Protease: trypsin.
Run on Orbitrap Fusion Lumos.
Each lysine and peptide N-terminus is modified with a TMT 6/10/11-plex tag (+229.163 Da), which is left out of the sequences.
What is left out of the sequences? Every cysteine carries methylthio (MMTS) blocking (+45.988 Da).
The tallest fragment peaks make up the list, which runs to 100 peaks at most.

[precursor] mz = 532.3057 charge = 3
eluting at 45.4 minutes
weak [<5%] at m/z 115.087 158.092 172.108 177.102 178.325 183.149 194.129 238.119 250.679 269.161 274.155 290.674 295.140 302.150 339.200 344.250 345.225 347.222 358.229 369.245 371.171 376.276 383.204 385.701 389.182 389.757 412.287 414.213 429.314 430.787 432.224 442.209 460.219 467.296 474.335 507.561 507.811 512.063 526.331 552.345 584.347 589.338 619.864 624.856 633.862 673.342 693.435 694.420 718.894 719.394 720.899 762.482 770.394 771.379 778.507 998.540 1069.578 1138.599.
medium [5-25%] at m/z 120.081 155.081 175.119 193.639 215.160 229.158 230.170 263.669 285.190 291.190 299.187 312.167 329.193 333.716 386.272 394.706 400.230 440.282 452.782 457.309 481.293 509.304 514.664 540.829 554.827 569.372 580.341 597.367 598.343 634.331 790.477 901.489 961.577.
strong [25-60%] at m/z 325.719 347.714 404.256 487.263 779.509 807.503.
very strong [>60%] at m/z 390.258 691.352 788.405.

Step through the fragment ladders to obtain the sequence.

The 3+ precursor ion, m/z 532.3057, has neutral mass 1593.895 Da.

y ions: C-terminus first, starting mass water plus a proton (19.018):
y1 175.119: +156.101 = R
y3 329.193: +154.074 = a gap, perhaps G + P
y4 400.230: +71.037 = A
y5 487.263: +87.033 = S
y6 634.331: +147.068 = F
y7 691.352: +57.021 = G
y8 788.405: +97.053 = P
y9 901.489: +113.084 = L/I
y10 998.540: +97.051 = P
y11 1069.578: +71.038 = A
y12 1138.599: +69.021 = S(-18.01)
The gap from the last y ion to the whole peptide (MH+) is 456.30, which corresponds to a gap, perhaps A + R, or L/I + N, or Q + V, after taking off the terminal +229.16

b ladder from the N-terminus, baseline proton = 1.007:
b1 386.272: +385.265 = R with the terminal +229.16
b2 457.309: +71.037 = A
b3 526.331: +69.022 = S(-18.01)
b4 597.367: +71.036 = A
b5 694.420: +97.053 = P
b6 807.503: +113.083 = L/I
b8 961.577: +154.074 = a gap, perhaps G + P

From these steps alone: RAS(-18.01)APLPGFSA(154.074 Da)R. I and L are not distinguished.

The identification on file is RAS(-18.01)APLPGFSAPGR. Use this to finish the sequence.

PG weighs 154.074, for the gap of 154.074.
Total: 1593.894 Da calculated, 1593.895 Da from the precursor.

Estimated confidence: probable
Matched peaks: 175.119 [y1] | 329.193 [y3] | 400.230 [y4] | 487.263 [y5] | 634.331 [y6] | 691.352 [y7] | 788.405 [y8] | 394.706 [y8^2] | 901.489 [y9] | 998.540 [y10] | 1069.578 [y11] | 1138.599 [y12] | 386.272 [b1] | 193.639 [b1^2] | 457.309 [b2] | 229.158 [b2^2] | 526.331 [b3] | 263.669 [b3^2] | 597.367 [b4] | 299.187 [b4^2] | 694.420 [b5] | 347.714 [b5^2] | 807.503 [b6] | 404.256 [b6^2] | 452.782 [b7^2] | 961.577 [b8] | 481.293 [b8^2] | 554.827 [b9^2] | 598.343 [b10^2] | 633.862 [b11^2] | 158.092 [y1-NH3] | 312.167 [y3-NH3] | 383.204 [y4-NH3] | 673.342 [y7-H2O] | 770.394 [y8-H2O] | 771.379 [y8-NH3] | 385.701 [y8-H2O^2] | 440.282 [b2-NH3] | 509.304 [b3-NH3] | 580.341 [b4-NH3] | 290.674 [b4-NH3^2] | 339.200 [b5-NH3^2] | 790.477 [b6-NH3] | 589.338 [b10-H2O^2] | 624.856 [b11-H2O^2] | 429.314 [a2] | 569.372 [a4] | 779.509 [a6] | 155.081 [int(PG)] | 238.119 [int(S(-18.01)AP)] | 302.150 [int(PGF)] | 389.182 [int(PGFS)] | 460.219 [int(PGFSA)] | 120.081 [imm. F] | 230.170 [cleaved tag]